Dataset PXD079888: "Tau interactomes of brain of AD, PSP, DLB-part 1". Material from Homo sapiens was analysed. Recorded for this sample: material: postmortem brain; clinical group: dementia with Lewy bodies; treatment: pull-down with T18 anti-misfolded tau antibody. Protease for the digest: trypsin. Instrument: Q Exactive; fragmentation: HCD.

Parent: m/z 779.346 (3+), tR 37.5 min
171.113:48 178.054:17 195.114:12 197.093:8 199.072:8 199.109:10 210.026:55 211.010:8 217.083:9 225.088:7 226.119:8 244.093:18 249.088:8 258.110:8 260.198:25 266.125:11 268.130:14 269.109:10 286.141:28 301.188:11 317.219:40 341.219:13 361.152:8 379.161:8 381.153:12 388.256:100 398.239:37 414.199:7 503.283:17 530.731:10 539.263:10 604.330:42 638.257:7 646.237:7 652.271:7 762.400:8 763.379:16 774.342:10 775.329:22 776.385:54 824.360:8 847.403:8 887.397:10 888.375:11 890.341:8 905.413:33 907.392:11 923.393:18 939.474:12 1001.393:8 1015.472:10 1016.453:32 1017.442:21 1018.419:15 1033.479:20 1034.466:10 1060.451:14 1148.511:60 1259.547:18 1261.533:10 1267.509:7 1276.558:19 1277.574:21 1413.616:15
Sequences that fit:
* (+42.01)-KDQGGYTMHQDQEGDTDAGLK (very likely)
Modified residues: acetylation on the N-terminus | Formula: C95H146N28O39S | Monoisotopic mass: 2335.0023 Da | Matched intensity: 67% | Bond coverage: 14 of 20 | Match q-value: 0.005 | Protein match: Microtubule-associated protein tau (MAPT, P10636) | Protein's organism: Homo sapiens | Observed mass: 2335.016 Da | Order taken from the database: G4-M8, G14-D15, L20-K21
Peak labels:
171.113 48 b1
178.054 17 ?
195.114 12 ?
197.093 8 ?
199.072 8 int. DT-H2O
199.109 10 ?
210.026 55 ?
211.010 8 ?
217.083 9 int. DT
225.088 7 ?
226.119 8 ?
244.093 18 int. DQ
249.088 8 ?
258.110 8 int. QE
260.198 25 y2
266.125 11 int. HQ
268.130 14 b2-H2O
269.109 10 b2-NH3
286.141 28 b2
301.188 11 ?
317.219 40 y3
341.219 13 ?
361.152 8 ?
379.161 8 int. GGYT
381.153 12 int. HQD
388.256 100 y4
398.239 37 ?
414.199 7 b3
503.283 17 y5
530.731 10 b9 2+
539.263 10 ?
604.330 42 y6
638.257 7 ?
646.237 7 ?
652.271 7 b11 2+
762.400 8 ?
763.379 16 ?
774.342 10 b7-H2O
775.329 22 b7-NH3
776.385 54 y8
824.360 8 ?
847.403 8 ?
887.397 10 ?
888.375 11 ?
890.341 8 ?
905.413 33 y9
907.392 11 ?
923.393 18 b8
939.474 12 ?
1001.393 8 b18-H2O 2+
1015.472 10 y10-H2O
1016.453 32 y10-NH3
1017.442 21 y19-NH3 2+
1018.419 15 ?
1033.479 20 y10
1034.466 10 ?
1060.451 14 b9
1148.511 60 y11
1259.547 18 y12-NH3
1261.533 10 ?
1267.509 7 ?
1276.558 19 y12
1277.574 21 ?
1413.616 15 y13